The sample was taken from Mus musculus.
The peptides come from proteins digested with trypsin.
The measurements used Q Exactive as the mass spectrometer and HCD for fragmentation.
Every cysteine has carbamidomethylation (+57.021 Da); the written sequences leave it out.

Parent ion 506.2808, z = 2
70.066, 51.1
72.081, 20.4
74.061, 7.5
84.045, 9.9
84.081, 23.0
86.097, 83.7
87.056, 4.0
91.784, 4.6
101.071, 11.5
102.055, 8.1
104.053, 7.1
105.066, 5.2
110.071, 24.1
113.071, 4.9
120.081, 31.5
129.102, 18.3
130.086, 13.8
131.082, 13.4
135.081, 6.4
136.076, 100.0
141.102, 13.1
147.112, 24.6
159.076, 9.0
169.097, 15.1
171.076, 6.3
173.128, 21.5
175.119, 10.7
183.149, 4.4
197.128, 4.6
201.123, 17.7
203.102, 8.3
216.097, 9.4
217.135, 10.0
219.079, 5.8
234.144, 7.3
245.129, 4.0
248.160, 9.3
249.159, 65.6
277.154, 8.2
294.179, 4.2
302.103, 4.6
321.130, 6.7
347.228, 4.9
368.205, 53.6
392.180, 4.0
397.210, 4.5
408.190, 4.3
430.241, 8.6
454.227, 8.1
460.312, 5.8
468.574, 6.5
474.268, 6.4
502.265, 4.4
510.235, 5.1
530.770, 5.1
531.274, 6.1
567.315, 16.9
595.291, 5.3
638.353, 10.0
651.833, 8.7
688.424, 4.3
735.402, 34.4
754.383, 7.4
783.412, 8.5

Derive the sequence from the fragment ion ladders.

Precursor m/z 506.2808 at 2+ works out to 1010.547 Da neutral mass.

y series, reading in from the C-terminus, initial value water plus a proton (19.018):
y1 147.112: +128.094 = K
y2 234.144: +87.032 = S
y3 397.210: +163.066 = Y
y4 454.227: +57.017 = G
y5 567.315: +113.088 = L/I
y6 638.353: +71.038 = A
y7 735.402: +97.049 = P
Whole peptide (MH+) minus the last y ion: 276.15 = a gap, perhaps L/I + Y

These singly charged ions give only part of the sequence: {276.15}PALGYSK. Any L could be I.

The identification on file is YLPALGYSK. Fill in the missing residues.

Gap 276.15 -> YL (276.147)
The whole peptide comes to 1010.544 Da, against 1010.547 measured.

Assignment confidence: 99%
Annotated peaks:
ion	m/z
imm. P	70.066
imm. K-NH3	84.081
imm. L/I	86.097
y1-H2O	129.102
y1-NH3	130.086
imm. Y	136.076
int PA-CO	141.102
y1	147.112
int PA	169.097
y2	234.144
a2	249.159
b2	277.154
y7(2+)	368.205
y3	397.210
y4	454.227
int PALGY	502.265
y5	567.315
y6	638.353
y7	735.402